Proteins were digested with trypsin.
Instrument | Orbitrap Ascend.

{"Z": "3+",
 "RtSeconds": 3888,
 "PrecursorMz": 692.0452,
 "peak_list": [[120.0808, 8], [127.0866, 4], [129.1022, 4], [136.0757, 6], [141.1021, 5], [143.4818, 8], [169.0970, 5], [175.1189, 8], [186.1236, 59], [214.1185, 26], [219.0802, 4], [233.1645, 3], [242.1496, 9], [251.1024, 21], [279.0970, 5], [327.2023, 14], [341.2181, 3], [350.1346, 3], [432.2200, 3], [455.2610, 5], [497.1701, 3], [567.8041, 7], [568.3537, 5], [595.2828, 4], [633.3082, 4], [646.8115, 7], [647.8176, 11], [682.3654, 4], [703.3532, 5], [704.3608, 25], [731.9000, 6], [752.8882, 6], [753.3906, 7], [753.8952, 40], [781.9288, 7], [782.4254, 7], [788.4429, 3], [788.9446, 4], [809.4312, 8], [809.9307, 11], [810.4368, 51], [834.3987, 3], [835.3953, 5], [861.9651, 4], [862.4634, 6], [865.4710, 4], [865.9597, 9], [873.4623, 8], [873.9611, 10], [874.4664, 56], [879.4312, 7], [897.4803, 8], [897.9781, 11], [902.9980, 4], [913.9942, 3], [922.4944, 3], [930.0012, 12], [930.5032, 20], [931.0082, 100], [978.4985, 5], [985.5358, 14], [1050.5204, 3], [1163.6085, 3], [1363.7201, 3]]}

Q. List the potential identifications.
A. NVLQLVIC[+57.0215]RVGNLYAGER [very strong, 99%]

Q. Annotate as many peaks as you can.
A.
- 931.0082: y16^2
- 186.1236: a2
- 874.4664: y15^2
- 810.4368: y14^2
- 753.8952: y13^2
- 214.1185: b2
- 704.3608: y12^2
- 327.2023: b3
- 647.8176: y11^2
- 242.1496: internal LQ
- 865.9597: y15-NH3^2
- 175.1189: y1
- 879.4312: y8
- 567.8041: y10^2
- 136.0757: imm. Y
- 455.2610: b4
- 978.4985: y9
- 595.2828: y5
- 432.2200: y4
- 922.4944: y16-NH3^2
- 341.2181: internal VLQ